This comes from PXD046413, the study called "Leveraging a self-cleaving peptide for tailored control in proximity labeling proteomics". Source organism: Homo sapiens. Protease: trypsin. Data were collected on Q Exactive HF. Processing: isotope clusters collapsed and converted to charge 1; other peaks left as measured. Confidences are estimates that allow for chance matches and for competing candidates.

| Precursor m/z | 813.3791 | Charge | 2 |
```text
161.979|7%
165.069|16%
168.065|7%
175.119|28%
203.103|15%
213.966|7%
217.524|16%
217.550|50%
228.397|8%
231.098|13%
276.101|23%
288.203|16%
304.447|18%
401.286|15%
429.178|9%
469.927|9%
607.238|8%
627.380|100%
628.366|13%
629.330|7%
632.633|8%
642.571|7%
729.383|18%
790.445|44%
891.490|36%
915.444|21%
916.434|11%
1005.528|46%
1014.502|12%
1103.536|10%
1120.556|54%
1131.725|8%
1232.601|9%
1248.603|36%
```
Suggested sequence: TEM(+15.99)QDNTYPEILR
Conf.: confident
Modifications: oxidation on M3; Elemental formula: C68H108N18O26S; Share of listed intensity explained: 62%; Cleavages seen: 10 of 12; Residues the ladder does not order: T1-E2, P9-E10
Peaks accounted for: y5 627.38; y9 1120.56; y8 1005.53; y6 790.45; y10 1248.60; y7 891.49; y1 175.12; int M(+15.99)Q 276.10; y2 288.20; a2 203.10; y3 401.29; b2 231.10; y9-NH3 1103.54